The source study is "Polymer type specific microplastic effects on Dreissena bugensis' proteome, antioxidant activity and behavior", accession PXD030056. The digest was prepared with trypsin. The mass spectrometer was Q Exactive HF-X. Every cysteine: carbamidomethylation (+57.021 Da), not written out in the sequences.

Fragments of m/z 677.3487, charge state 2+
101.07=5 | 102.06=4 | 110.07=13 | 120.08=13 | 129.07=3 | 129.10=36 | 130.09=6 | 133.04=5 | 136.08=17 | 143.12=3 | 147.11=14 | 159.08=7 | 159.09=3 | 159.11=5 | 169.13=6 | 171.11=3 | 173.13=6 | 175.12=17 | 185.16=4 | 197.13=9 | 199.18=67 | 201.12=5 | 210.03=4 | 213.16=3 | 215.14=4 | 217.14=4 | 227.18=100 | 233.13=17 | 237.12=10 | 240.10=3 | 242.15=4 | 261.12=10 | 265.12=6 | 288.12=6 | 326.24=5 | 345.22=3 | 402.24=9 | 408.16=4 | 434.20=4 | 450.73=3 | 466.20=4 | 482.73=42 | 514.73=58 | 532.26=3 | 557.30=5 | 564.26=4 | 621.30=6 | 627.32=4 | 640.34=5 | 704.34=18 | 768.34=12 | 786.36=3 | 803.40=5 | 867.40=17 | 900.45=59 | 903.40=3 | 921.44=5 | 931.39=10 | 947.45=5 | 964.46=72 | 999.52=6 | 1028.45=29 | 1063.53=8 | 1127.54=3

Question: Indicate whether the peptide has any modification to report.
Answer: Yes: oxidation on M6 and oxidation on M7.

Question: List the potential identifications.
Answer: LLVPYM[Oxidation]M[Oxidation]EAVR, probability 99%

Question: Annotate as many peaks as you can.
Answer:
y1	175.12
y3	345.22
y5	621.30
y6	768.34
y7	931.39
y7 2+	466.20
y8	1028.45
y8 2+	514.73
y9 2+	564.26
b2	227.18
b3	326.24
y5-CH4SO	557.30
y6-CH4SO	704.34
y7-CH4SO	867.40
y7-CH4SO 2+	434.20
y8-CH4SO	964.46
y8-CH4SO 2+	482.73
y9-CH4SO	1063.53
y9-CH4SO 2+	532.26
a2	199.18
int AV-CO	143.12
int VP-CO	169.13
int AV	171.11
int LV-CO	185.16
int VP	197.13
int LV	213.16
int PY-CO	233.13
int PY	261.12
int PYM[Oxidation]	408.16
immonium E	102.06
immonium Y	136.08

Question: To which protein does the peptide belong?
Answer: Hydroxyacyl-coenzyme A dehydrogenase, mitochondrial (DPMN_035721, A0A9D4RN86, Dreissena polymorpha), residues 217 to 227.

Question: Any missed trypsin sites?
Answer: Count: 0.

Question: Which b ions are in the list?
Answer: b2 and b3.